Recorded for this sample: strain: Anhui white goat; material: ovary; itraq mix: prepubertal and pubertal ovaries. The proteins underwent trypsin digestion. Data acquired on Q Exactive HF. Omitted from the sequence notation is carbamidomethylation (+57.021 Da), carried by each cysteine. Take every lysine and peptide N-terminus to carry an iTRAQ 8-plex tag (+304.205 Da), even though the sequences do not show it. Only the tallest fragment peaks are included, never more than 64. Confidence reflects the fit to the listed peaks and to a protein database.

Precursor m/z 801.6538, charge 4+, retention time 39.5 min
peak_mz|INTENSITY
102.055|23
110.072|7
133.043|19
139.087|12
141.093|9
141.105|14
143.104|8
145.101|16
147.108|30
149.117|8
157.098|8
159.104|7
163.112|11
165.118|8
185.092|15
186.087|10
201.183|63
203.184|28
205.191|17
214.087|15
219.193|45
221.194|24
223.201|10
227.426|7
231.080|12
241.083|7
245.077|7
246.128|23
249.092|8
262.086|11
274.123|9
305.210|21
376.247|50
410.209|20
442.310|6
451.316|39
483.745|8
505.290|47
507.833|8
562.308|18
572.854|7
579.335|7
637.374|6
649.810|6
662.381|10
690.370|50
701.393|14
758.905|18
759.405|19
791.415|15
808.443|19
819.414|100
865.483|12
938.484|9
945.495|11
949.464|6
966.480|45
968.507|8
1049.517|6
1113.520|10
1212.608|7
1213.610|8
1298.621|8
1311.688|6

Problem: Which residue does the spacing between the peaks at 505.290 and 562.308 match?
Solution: The spacing of 57.018 matches glycine (G), whose residue mass is 57.021.

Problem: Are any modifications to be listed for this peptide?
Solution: Yes, oxidation on M7.

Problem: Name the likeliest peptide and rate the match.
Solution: AEGQEFM[Oxidation]TTCLVDEEEMKK
Match confidence: 0.99

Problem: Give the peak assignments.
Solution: E immonium (102.055) | C(cam) immonium (133.043) | tag ion (305.210) | b1 (376.247) | y2++ (442.310) | y1 (451.316) | b2 (505.290) | y3++ (507.833) | b3 (562.308) | b4 (690.370) | y6++ (701.393) | y7++ (758.905) | y7++ iso1 (759.405) | a5 (791.415) | y8++ (808.443) | b5 (819.414) | a6 (938.484) | b6-NH3 (949.464) | b6 (966.480) | b7-CH4SO (1049.517) | b7 (1113.520)